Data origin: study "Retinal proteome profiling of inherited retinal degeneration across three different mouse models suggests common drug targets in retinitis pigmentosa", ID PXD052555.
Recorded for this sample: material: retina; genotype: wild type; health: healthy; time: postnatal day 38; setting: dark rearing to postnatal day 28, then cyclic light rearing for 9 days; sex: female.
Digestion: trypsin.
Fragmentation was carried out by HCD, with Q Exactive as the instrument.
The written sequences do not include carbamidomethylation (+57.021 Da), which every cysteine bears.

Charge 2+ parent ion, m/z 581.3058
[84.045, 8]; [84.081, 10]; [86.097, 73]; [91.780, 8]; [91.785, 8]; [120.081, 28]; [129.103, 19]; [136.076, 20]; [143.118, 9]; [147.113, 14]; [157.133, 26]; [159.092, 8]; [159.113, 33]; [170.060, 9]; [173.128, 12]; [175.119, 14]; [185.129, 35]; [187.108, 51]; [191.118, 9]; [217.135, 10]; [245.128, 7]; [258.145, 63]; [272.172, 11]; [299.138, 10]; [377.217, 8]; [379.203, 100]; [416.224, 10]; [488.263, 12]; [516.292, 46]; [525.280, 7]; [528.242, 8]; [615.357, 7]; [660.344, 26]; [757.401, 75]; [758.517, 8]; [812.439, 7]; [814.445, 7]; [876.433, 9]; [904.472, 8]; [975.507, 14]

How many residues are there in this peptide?
Residue count: 11.

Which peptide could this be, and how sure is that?
SVAFPPFPSGR, 0.99

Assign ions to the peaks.
- 120.081: imm(F)
- 159.113: a2
- 175.119: y1
- 187.108: b2
- 217.135: internal FP-CO
- 245.128: internal FP
- 258.145: b3
- 379.203: y7^2+
- 416.224: y4
- 488.263: y9^2+
- 660.344: y6
- 757.401: y7
- 904.472: y8
- 975.507: y9

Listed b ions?
b2 and b3.